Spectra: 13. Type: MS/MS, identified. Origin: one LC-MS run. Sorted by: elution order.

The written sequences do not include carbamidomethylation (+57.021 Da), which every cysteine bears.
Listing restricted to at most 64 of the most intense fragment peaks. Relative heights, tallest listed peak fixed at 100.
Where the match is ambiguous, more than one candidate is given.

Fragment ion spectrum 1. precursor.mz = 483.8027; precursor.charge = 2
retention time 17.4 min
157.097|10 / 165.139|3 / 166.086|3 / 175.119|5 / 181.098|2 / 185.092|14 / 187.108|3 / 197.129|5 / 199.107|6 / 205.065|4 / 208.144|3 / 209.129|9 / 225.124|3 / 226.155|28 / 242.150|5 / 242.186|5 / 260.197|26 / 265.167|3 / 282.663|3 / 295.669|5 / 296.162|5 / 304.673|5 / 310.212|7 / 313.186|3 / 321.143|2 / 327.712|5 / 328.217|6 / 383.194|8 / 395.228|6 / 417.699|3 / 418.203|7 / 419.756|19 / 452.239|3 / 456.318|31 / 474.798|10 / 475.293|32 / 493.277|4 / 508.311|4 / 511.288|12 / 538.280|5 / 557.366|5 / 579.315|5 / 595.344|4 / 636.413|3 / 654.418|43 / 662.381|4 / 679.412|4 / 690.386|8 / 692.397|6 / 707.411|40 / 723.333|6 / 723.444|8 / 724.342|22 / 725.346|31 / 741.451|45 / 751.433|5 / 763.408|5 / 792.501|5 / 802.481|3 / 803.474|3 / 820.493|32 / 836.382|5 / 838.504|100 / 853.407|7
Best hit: KPSPTPVLK
Assignment confidence: 0.99
Observed mass: 965.591 Da
Order taken from the database: none
Fragment assignments: 260.197 [y2 +LK] | 456.318 [y4 +PV] | 557.366 [y5 +T] | 654.418 [y6 +P] | 327.712 [y6(2+)] | 741.451 [y7 +S] | 838.504 [y8 +P] | 419.756 [y8(2+)] | 226.155 [b2 +KP] | 313.186 [b3 +S] | 511.288 [b5 +PT] | 304.673 [b6(2+) +P] | 707.411 [b7 +V] | 820.493 [b8 +L] | 242.186 [y2-18] | 636.413 [y6-18] | 723.444 [y7-18] | 208.144 [b2-18] | 209.129 [b2-17] | 296.162 [b3-17] | 493.277 [b5-18] | 295.669 [b6-18(2+)] | 690.386 [b7-17] | 802.481 [b8-18] | 803.474 [b8-17] | 679.412 [a7] | 792.501 [a8] | 474.798 [precursor-18(2+)] | 475.293 [precursor-17(2+)] | 157.097 [PS-28 internal] | 181.098 [PT-18 internal] | 185.092 [PS internal] | 197.129 [PV internal] | 199.107 [PT internal] | 310.212 [PVL internal] | 383.194 [PSPT internal] | 395.228 [PTPV internal] | 508.311 [PTPVL internal] | 579.315 [PSPTPV internal]

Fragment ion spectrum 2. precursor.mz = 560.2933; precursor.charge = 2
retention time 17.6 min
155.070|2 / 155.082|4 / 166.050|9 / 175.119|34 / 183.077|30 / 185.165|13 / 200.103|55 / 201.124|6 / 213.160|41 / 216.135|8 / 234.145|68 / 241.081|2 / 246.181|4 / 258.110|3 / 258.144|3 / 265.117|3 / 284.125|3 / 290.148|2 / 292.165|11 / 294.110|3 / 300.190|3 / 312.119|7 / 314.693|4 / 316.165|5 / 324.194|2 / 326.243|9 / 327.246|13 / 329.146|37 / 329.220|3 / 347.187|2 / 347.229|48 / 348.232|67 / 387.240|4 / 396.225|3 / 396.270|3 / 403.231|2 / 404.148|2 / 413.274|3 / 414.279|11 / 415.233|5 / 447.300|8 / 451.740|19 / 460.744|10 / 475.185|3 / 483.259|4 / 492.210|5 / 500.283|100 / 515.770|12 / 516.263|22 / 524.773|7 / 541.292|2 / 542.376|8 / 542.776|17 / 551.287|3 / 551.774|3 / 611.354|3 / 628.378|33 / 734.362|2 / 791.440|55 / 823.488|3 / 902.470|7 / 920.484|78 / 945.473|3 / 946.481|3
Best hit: AQEYKPIDR
Assignment confidence: 0.99
Observed mass: 1118.572 Da
Order taken from the database: none
Fragment assignments: 175.119 [y1 +R] | 290.148 [y2 +D] | 403.231 [y3 +I] | 500.283 [y4 +P] | 628.378 [y5 +K] | 314.693 [y5(2+)] | 791.440 [y6 +Y] | 396.225 [y6(2+)] | 920.484 [y7 +E] | 460.744 [y7(2+)] | 524.773 [y8(2+) +Q] | 200.103 [b2 +AQ] | 329.146 [b3 +E] | 492.210 [b4 +Y] | 945.473 [b8] | 483.259 [y4-17] | 611.354 [y5-17] | 902.470 [y7-18] | 451.740 [y7-18(2+)] | 515.770 [y8-18(2+)] | 516.263 [y8-17(2+)] | 183.077 [b2-17] | 312.119 [b3-17] | 475.185 [b4-17] | 551.287 [precursor-18(2+)] | 258.110 [QE internal] | 292.165 [YK internal]

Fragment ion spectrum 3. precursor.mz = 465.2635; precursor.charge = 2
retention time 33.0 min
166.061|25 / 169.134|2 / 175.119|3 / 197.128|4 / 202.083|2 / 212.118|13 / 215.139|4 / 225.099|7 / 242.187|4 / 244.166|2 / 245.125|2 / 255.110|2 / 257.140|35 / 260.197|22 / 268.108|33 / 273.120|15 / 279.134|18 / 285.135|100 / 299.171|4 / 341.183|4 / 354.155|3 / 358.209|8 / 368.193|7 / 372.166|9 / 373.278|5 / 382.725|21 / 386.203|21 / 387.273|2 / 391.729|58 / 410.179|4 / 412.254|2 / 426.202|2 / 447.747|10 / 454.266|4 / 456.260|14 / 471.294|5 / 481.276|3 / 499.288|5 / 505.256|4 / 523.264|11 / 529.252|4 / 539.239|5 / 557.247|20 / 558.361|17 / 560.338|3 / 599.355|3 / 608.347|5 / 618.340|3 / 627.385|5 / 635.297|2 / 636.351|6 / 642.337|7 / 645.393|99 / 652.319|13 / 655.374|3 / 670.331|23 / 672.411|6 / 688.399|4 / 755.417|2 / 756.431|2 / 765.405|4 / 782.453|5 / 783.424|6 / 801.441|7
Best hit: FHSGGALLK
Assignment confidence: 0.99
Observed mass: 928.512 Da
Order taken from the database: G4-A6, L8-K9
Fragment assignments: 260.197 [y2 +LK] | 373.278 [y3 +L] | 558.361 [y6 +GGA] | 645.393 [y7 +S] | 782.453 [y8 +H] | 391.729 [y8(2+)] | 285.135 [b2 +FH] | 372.166 [b3 +S] | 557.247 [b6 +GGA] | 670.331 [b7 +L] | 242.187 [y2-18] | 627.385 [y7-18] | 382.725 [y8-18(2+)] | 354.155 [b3-18] | 539.239 [b6-18] | 652.319 [b7-18] | 765.405 [b8-18] | 257.140 [a2] | 529.252 [a6] | 642.337 [a7] | 456.260 [precursor-18(2+)] | 202.083 [SGG internal] | 225.099 [HS internal] | 273.120 [SGGA internal] | 299.171 [GGAL internal]

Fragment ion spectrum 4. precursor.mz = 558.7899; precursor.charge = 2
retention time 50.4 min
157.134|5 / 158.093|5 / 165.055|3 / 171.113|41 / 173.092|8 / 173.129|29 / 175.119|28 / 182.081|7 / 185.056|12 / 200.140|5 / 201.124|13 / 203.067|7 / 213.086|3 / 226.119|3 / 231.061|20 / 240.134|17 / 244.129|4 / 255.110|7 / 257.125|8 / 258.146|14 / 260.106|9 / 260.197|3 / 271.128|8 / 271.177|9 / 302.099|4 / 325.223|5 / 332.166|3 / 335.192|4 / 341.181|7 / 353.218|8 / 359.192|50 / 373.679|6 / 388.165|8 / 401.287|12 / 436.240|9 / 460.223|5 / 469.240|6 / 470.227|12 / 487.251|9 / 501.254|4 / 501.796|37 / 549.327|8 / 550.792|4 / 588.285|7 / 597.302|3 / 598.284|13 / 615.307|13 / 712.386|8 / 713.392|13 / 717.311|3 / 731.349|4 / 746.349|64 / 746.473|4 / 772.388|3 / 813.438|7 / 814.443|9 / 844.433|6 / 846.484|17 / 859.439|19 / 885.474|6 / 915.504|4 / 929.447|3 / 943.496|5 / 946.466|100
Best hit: AVSLMQQPDK
Assignment confidence: 0.99
Observed mass: 1115.565 Da
Order taken from the database: A1-V2, P8-K10
Fragment assignments: 359.192 [y3 +PDK] | 487.251 [y4 +Q] | 615.307 [y5 +Q] | 746.349 [y6 +M] | 373.679 [y6(2+)] | 859.439 [y7 +L] | 946.466 [y8 +S] | 171.113 [b2 +AV] | 258.146 [b3 +S] | 244.129 [y2-18] | 341.181 [y3-18] | 469.240 [y4-18] | 470.227 [y4-17] | 597.302 [y5-18] | 598.284 [y5-17] | 929.447 [y8-17] | 240.134 [b3-18] | 353.218 [b4-18] | 173.129 [SL-28 internal] | 201.124 [SL internal] | 213.086 [PD internal] | 226.119 [QP internal] | 257.125 [QQ internal] | 260.106 [MQ internal] | 332.166 [SLM internal] | 388.165 [MQQ internal] | 460.223 [SLMQ internal]
Likely interfering peptide: DDATYLTSTK (2+), giving 231.061 [b2] | 302.099 [b3] | 335.192 [y3] | 436.240 [y4] | 549.327 [y5] | 712.386 [y6] | 813.438 [y7]

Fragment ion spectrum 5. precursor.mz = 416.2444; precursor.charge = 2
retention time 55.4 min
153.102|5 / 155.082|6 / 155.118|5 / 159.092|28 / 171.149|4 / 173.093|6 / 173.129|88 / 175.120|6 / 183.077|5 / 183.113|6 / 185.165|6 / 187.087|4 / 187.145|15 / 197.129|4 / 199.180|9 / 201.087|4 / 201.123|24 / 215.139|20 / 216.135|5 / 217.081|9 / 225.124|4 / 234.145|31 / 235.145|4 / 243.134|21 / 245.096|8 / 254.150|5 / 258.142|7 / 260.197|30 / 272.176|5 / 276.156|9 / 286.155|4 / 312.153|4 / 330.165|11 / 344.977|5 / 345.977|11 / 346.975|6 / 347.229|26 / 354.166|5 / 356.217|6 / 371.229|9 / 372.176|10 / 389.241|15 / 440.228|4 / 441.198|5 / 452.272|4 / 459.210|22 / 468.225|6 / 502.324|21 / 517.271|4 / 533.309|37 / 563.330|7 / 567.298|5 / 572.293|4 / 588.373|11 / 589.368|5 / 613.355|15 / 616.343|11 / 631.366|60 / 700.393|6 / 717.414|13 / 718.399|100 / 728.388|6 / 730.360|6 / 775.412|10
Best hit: LSELEIK
Assignment confidence: 0.95
Observed mass: 830.474 Da
Order taken from the database: I6-K7
Fragment assignments: 260.197 [y2 +IK] | 389.241 [y3 +E] | 502.324 [y4 +L] | 631.366 [y5 +E] | 718.399 [y6 +S] | 201.123 [b2 +LS] | 330.165 [b3 +E] | 572.293 [b5 +LE] | 371.229 [y3-18] | 613.355 [y5-18] | 700.393 [y6-18] | 183.113 [b2-18] | 312.153 [b3-18] | 173.129 [a2] | 215.139 [EL-28 internal] | 217.081 [SE internal] | 225.124 [EL-18 internal] | 243.134 [EL internal] | 354.166 [ELE-18 internal] | 356.217 [LEI internal] | 372.176 [ELE internal] | 459.210 [SELE internal]

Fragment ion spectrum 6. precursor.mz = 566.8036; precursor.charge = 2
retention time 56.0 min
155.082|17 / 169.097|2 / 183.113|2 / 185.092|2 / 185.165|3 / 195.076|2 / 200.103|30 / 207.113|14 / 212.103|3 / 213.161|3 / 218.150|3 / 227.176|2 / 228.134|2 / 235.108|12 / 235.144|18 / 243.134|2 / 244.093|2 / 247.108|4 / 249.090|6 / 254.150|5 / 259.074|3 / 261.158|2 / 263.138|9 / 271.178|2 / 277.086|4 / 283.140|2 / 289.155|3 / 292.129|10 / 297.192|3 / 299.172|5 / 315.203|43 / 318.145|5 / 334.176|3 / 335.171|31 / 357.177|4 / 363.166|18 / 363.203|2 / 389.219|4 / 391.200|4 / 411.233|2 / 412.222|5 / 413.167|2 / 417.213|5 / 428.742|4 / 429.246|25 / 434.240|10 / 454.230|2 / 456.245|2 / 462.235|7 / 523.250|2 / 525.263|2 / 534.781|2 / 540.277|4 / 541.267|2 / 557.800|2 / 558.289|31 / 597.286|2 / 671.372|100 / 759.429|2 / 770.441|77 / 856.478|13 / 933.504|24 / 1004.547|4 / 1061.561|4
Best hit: AGAYVIENPAK
Assignment confidence: 0.99
Observed mass: 1131.593 Da
Order taken from the database: A10-K11
Fragment assignments: 218.150 [y2 +AK] | 315.203 [y3 +P] | 429.246 [y4 +N] | 558.289 [y5 +E] | 671.372 [y6 +I] | 770.441 [y7 +V] | 933.504 [y8 +Y] | 1004.547 [y9 +A] | 1061.561 [y10 +G] | 200.103 [b3 +AGA] | 363.166 [b4 +Y] | 462.235 [b5 +V] | 297.192 [y3-18] | 411.233 [y4-18] | 412.222 [y4-17] | 540.277 [y5-18] | 541.267 [y5-17] | 335.171 [a4] | 434.240 [a5] | 557.800 [precursor-18(2+)] | 169.097 [PA internal] | 185.165 [VI-28 internal] | 207.113 [AY-28 internal] | 212.103 [NP internal] | 213.161 [VI internal] | 235.108 [AY internal] | 235.144 [YV-28 internal] | 243.134 [IE internal] | 244.093 [EN internal] | 263.138 [YV internal] | 283.140 [NPA internal] | 292.129 [GAY internal] | 334.176 [AYV internal] | 357.177 [IEN internal] | 391.200 [GAYV internal] | 454.230 [IENP internal] | 456.245 [VIEN internal]

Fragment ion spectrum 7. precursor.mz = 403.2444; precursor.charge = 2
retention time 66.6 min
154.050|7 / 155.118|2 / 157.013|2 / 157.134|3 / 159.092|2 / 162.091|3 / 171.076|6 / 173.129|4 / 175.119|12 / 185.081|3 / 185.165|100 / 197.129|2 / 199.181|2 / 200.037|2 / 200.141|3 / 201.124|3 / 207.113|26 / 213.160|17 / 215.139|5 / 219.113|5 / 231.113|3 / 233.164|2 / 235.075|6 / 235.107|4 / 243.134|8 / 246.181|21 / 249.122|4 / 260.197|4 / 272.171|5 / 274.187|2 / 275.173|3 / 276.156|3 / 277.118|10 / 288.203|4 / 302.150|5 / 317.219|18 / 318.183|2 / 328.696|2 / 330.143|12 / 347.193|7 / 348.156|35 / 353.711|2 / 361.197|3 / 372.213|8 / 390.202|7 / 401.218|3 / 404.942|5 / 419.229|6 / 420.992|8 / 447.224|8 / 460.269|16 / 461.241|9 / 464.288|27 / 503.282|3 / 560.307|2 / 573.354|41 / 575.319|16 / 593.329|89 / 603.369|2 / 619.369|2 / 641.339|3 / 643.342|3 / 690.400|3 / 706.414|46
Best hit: VIEFAVK
Assignment confidence: 0.99
Observed mass: 804.474 Da
Order taken from the database: V6-K7
Fragment assignments: 246.181 [y2 +VK] | 317.219 [y3 +A] | 464.288 [y4 +F] | 593.329 [y5 +E] | 706.414 [y6 +I] | 353.711 [y6(2+)] | 213.160 [b2 +VI] | 560.307 [b5 +EFA] | 575.319 [y5-18] | 185.165 [a2] | 215.139 [IE-28 internal] | 219.113 [FA internal] | 243.134 [IE internal] | 249.122 [EF-28 internal] | 277.118 [EF internal] | 318.183 [FAV internal] | 330.143 [EFA-18 internal] | 348.156 [EFA internal] | 390.202 [IEF internal] | 447.224 [EFAV internal] | 461.241 [IEFA internal]

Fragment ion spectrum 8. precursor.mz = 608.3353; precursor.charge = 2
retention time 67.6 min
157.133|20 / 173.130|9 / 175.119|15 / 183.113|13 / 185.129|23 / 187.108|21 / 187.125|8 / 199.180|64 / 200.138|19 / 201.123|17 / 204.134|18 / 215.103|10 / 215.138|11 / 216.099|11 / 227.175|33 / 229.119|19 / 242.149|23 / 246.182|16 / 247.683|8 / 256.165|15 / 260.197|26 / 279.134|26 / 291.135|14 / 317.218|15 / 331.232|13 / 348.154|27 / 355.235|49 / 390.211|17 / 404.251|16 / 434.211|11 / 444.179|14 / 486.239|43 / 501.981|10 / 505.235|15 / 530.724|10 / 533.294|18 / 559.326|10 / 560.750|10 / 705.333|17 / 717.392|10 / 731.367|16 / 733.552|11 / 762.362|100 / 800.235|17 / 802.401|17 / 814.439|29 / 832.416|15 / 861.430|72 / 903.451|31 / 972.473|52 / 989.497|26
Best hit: IIQVGGDESLGK
Assignment confidence: 0.99
Observed mass: 1214.656 Da
Order taken from the database: G6-D7, G11-K12
Fragment assignments: 204.134 [y2 +GK] | 317.218 [y3 +L] | 404.251 [y4 +S] | 533.294 [y5 +E] | 705.333 [y7 +GD] | 762.362 [y8 +G] | 861.430 [y9 +V] | 989.497 [y10 +Q] | 227.175 [b2 +II] | 355.235 [b3 +Q] | 187.108 [y2-17] | 972.473 [y10-17] | 486.239 [y10-18(2+)] | 199.180 [a2] | 173.130 [SL-28 internal] | 183.113 [SL-18 internal] | 201.123 [SL internal] | 242.149 [IQ internal]

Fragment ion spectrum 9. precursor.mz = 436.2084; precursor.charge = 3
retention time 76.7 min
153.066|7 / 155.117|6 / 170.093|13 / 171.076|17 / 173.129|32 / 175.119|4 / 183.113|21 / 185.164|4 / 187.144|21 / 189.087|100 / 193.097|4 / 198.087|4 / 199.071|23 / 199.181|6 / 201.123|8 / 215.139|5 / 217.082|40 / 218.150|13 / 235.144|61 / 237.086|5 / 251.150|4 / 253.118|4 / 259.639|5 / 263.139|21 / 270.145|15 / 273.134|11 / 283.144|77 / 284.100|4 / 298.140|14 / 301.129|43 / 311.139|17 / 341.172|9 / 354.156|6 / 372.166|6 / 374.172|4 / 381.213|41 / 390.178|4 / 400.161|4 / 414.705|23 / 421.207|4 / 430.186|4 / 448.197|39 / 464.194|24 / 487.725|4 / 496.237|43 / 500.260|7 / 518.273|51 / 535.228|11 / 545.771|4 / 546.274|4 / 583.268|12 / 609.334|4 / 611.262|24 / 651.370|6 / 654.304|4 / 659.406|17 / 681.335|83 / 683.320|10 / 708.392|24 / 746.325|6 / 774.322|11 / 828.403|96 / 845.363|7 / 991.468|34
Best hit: DTVYFYHYAK
Assignment confidence: 0.99
Observed mass: 1305.603 Da
Order taken from the database: D1-T2, A9-K10
Fragment assignments: 218.150 [y2 +AK] | 381.213 [y3 +Y] | 518.273 [y4 +H] | 259.639 [y4(2+)] | 681.335 [y5 +Y] | 341.172 [y5(2+)] | 828.403 [y6 +F] | 414.705 [y6(2+)] | 991.468 [y7 +Y] | 496.237 [y7(2+)] | 545.771 [y8(2+) +V] | 217.082 [b2 +DT] | 201.123 [y2-17] | 500.260 [y4-18] | 487.725 [y7-17(2+)] | 199.071 [b2-18] | 298.140 [b3-18] | 189.087 [a2] | 235.144 [VY-28 internal] | 263.139 [VY internal] | 273.134 [YH-28 internal] | 283.144 [YF-28 internal] | 301.129 [YH internal] | 311.139 [YF internal] | 372.166 [HYA internal] | 448.197 [FYH internal] | 464.194 [YHY internal] | 535.228 [YHYA internal] | 611.262 [YFYH internal] | 546.274 [y8(2+) 13C]

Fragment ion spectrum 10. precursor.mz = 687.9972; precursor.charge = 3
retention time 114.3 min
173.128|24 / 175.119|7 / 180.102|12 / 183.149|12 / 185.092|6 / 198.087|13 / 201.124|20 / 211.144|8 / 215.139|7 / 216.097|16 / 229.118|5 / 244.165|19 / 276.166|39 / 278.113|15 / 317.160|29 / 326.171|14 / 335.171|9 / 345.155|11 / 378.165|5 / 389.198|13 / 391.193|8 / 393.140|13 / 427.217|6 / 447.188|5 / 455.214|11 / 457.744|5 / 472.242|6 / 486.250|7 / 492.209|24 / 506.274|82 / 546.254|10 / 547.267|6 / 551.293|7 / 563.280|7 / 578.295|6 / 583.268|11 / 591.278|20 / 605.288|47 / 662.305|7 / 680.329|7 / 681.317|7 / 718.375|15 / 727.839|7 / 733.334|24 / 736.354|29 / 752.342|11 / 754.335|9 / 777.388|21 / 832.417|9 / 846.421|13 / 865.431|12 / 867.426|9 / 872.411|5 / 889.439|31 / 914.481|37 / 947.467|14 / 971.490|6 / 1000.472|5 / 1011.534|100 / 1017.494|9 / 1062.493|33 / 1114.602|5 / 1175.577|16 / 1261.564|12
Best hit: VDYNVPLDEQGNIVDDTR
Assignment confidence: 0.99
Observed mass: 2060.970 Da
Order taken from the database: V1-Y3, P6-L7, D8-E9, V14-D15
Fragment assignments: 175.119 [y1 +R] | 276.166 [y2 +T] | 391.193 [y3 +D] | 605.288 [y5 +VD] | 718.375 [y6 +I] | 832.417 [y7 +N] | 889.439 [y8 +G] | 1017.494 [y9 +Q] | 1261.564 [y11 +DE] | 736.354 [y13(2+) +PL] | 378.165 [b3 +VDY] | 492.209 [b4 +N] | 591.278 [b5 +V] | 872.411 [y8-17] | 1000.472 [y9-17] | 727.839 [y13-17(2+)] | 563.280 [a5] | 326.171 [PLD internal] | 393.140 [DYN internal] | 455.214 [PLDE internal] | 583.268 [PLDEQ internal]

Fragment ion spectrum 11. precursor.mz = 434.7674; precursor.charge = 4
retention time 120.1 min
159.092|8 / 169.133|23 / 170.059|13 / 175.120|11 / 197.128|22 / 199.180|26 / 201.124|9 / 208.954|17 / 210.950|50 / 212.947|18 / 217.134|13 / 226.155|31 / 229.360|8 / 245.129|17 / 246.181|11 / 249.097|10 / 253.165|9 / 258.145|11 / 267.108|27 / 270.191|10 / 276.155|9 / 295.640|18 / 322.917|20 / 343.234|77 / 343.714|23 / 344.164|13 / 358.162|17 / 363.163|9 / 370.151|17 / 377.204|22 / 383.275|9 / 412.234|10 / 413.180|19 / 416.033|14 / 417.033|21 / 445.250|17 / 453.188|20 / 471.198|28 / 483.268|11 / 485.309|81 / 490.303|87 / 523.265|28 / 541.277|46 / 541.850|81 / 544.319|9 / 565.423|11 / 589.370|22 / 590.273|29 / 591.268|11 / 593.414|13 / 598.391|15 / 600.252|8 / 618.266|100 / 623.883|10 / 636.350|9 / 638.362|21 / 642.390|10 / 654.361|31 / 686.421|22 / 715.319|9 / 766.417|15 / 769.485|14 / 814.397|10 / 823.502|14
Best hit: KPWEIIIRPIITEK
Assignment confidence: 0.99
Observed mass: 1735.040 Da
Order taken from the database: K1-P2, I7-I10, E13-K14
Fragment assignments: 276.155 [y2 +EK] | 377.204 [y3 +T] | 485.309 [y8(2+)] | 541.850 [y9(2+) +I] | 598.391 [y10(2+) +I] | 226.155 [b2 +KP] | 412.234 [b3 +W] | 541.277 [b4 +E] | 654.361 [b5 +I] | 623.883 [b10(2+)] | 258.145 [y2-18] | 523.265 [b4-18] | 636.350 [b5-18] | 383.275 [IIR internal] | 413.180 [PWE internal] | 159.092 [imm(W)]
Likely interfering peptide: EHFGFPVFPVK (3+), giving 246.181 [y2] | 267.108 [b2] | 343.234 [y3] | 471.198 [b4] | 490.303 [y4] | 589.370 [y5] | 618.266 [b5] | 686.421 [y6] | 715.319 [b6]

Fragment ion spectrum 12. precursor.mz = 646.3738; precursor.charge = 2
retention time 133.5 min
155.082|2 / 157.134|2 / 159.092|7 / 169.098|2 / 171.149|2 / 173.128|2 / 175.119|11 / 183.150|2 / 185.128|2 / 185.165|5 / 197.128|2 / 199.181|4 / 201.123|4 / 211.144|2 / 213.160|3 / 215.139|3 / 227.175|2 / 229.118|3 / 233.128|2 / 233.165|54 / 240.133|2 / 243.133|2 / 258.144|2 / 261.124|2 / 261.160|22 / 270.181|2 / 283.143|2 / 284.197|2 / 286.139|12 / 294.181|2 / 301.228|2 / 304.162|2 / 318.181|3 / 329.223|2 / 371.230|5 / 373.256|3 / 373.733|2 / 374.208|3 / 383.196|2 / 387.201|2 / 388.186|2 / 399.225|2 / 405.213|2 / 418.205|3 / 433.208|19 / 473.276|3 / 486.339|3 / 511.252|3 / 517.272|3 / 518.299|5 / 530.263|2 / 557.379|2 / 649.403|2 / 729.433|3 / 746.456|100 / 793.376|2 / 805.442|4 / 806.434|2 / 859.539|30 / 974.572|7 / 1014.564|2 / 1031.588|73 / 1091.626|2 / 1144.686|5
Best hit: FLGDIPYIVVR
Assignment confidence: 0.99
Observed mass: 1290.733 Da
Order taken from the database: F1-L2
Fragment assignments: 175.119 [y1 +R] | 373.256 [y3 +VV] | 486.339 [y4 +I] | 649.403 [y5 +Y] | 746.456 [y6 +P] | 373.733 [y6(2+)] | 859.539 [y7 +I] | 974.572 [y8 +D] | 1031.588 [y9 +G] | 261.160 [b2 +FL] | 318.181 [b3 +G] | 433.208 [b4 +D] | 729.433 [y6-17] | 1014.564 [y9-17] | 233.165 [a2] | 405.213 [a4] | 183.150 [IP-28 internal] | 185.165 [IV-28 internal] | 201.123 [DI-28 internal] | 211.144 [IP internal] | 213.160 [IV internal] | 229.118 [DI internal] | 233.128 [PY-28 internal] | 261.124 [PY internal] | 286.139 [LGD internal] | 374.208 [IPY internal] | 399.225 [LGDI internal] | 473.276 [PYIV internal]

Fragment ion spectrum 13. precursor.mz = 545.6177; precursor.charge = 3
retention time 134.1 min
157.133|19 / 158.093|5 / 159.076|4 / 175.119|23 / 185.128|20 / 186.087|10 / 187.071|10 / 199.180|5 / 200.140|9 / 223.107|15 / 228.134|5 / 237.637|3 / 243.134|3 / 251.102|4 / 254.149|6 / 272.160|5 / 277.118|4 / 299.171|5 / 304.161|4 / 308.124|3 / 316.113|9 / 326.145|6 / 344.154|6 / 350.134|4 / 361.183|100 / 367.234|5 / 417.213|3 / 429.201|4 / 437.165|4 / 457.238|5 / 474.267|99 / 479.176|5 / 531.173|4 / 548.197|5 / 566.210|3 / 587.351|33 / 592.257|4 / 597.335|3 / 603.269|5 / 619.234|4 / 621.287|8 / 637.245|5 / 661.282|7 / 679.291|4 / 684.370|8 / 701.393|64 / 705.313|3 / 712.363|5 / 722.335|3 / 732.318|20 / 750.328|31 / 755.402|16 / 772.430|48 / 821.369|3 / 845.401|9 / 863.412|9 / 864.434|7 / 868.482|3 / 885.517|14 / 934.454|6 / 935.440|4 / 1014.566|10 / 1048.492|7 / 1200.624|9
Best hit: IASYGEELANLIGER
Assignment confidence: 0.99
Observed mass: 1633.831 Da
Order taken from the database: I1-A2, G5-E6
Fragment assignments: 175.119 [y1 +R] | 304.161 [y2 +E] | 361.183 [y3 +G] | 474.267 [y4 +I] | 237.637 [y4(2+)] | 587.351 [y5 +L] | 701.393 [y6 +N] | 772.430 [y7 +A] | 885.517 [y8 +L] | 1014.566 [y9 +E] | 1200.624 [y11 +GE] | 185.128 [b2 +IA] | 272.160 [b3 +S] | 621.287 [b6 +YGE] | 750.328 [b7 +E] | 863.412 [b8 +L] | 934.454 [b9 +A] | 1048.492 [b10 +N] | 158.093 [y1-17] | 344.154 [y3-17] | 457.238 [y4-17] | 684.370 [y6-17] | 755.402 [y7-17] | 868.482 [y8-17] | 254.149 [b3-18] | 417.213 [b4-18] | 732.318 [b7-18] | 845.401 [b8-18] | 157.133 [a2] | 722.335 [a7] | 159.076 [AS internal] | 186.087 [AN internal] | 187.071 [GE internal] | 200.140 [NL-28 internal] | 223.107 [SY-28 internal] | 228.134 [NL internal] | 243.134 [EL internal] | 251.102 [SY internal] | 299.171 [LAN internal] | 308.124 [SYG internal] | 316.113 [GEE internal] | 350.134 [YGE internal] | 429.201 [GEEL internal] | 437.165 [SYGE internal] | 479.176 [YGEE internal]

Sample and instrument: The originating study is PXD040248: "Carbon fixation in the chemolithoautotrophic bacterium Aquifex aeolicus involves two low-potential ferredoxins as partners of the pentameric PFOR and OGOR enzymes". The sample analysed here came from Aquifex aeolicus. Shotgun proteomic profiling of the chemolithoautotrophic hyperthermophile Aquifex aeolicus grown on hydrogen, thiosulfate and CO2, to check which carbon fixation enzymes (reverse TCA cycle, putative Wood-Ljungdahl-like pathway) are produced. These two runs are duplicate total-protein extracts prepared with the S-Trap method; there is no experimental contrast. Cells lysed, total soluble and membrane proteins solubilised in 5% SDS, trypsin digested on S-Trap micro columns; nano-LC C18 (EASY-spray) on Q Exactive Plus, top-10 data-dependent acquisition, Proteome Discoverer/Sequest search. The sample: strain: VF5; material: cells; medium: SME mineral medium with thiosulfate under H2/CO2; time: late exponential phase; extract: total protein extract (5% SDS), S-Trap digestion. The proteins were cleaved with trypsin. These are HCD spectra.